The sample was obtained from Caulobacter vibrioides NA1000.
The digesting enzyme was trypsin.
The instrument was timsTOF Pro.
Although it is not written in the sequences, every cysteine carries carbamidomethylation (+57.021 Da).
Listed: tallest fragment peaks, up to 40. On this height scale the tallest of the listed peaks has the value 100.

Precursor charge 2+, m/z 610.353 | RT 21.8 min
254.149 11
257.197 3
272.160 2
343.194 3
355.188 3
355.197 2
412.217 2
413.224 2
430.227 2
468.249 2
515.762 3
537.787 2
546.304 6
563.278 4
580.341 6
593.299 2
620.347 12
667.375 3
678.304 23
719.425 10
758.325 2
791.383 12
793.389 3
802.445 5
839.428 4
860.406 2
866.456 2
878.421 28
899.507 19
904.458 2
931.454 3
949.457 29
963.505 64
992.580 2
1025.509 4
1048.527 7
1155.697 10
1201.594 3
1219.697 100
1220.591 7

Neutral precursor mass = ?
Neutral mass: 1218.691 Da; formula: (m/z − 1.00728) × 2.

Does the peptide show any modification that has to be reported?
Yes, it carries oxidation on M4.

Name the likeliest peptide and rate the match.
1) KKPM[+15.9949]VGFIAGR, 99%

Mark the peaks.
620.347 = y6; 719.425 = y7 +V; 866.456 = y8 +M[+15.9949]; 963.505 = y9 +P; 546.304 = y10++ +K; 257.197 = b2 +KK; 537.787 = y10-NH3++; 899.507 = b8-H2O; 1219.697 = p
Further peaks fit a co-eluting peptide: ATVASIDTESAR [z=2] - 272.160 = b3; 343.194 = b4; 430.227 = b5; 563.278 = y5; 678.304 = y6; 791.383 = y7; 878.421 = y8; 949.457 = y9; 1048.527 = y10